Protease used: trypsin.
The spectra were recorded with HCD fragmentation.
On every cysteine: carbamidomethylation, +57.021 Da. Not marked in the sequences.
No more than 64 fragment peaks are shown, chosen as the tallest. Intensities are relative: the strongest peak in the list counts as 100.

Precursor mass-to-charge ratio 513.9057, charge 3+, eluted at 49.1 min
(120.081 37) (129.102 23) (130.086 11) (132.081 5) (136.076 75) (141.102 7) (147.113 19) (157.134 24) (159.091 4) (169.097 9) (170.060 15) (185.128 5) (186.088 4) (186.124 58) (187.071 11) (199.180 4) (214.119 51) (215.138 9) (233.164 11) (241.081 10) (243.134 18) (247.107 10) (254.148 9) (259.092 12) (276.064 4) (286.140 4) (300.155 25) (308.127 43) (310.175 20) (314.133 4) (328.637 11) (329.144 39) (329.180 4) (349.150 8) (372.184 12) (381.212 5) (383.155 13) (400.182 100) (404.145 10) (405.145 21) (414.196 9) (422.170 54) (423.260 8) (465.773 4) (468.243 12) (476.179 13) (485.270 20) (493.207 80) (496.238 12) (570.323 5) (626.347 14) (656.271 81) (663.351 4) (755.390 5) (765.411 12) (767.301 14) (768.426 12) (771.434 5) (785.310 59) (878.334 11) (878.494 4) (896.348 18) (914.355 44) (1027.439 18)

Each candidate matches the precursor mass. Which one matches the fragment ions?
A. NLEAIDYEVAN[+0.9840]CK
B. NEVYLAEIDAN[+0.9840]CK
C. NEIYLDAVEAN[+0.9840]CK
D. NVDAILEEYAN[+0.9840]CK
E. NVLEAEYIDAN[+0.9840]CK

Choose D, NVDAILEEYAN[+0.9840]CK.

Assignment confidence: very high
Matched peaks: 400.182 (b4); 656.271 (y5); 493.207 (y4); 136.076 (Imm-Y); 785.310 (y6); 186.124 (a2); 422.170 (y3); 214.119 (b2); 914.355 (y7); 329.144 (b3); 300.155 (internal-DAI); 157.134 (internal-AI-CO); 129.102 (y1-H2O); 405.145 (y3-NH3); 147.113 (y1); 243.134 (internal-LE); 1027.439 (y8); 896.348 (y7-H2O); 626.347 (b6); 767.301 (y6-H2O); 383.155 (b4-NH3); 476.179 (y4-NH3); 496.238 (b5-NH3); 259.092 (internal-EE); 187.071 (internal-DA); 130.086 (y1-NH3); 328.637 (y5++); 241.081 (internal-EE-H2O); 247.107 (y4++); 215.138 (internal-LE-CO); 185.128 (internal-AI); 755.390 (b7); 276.064 (internal-N[+0.9840]C); 286.140 (internal-VDA)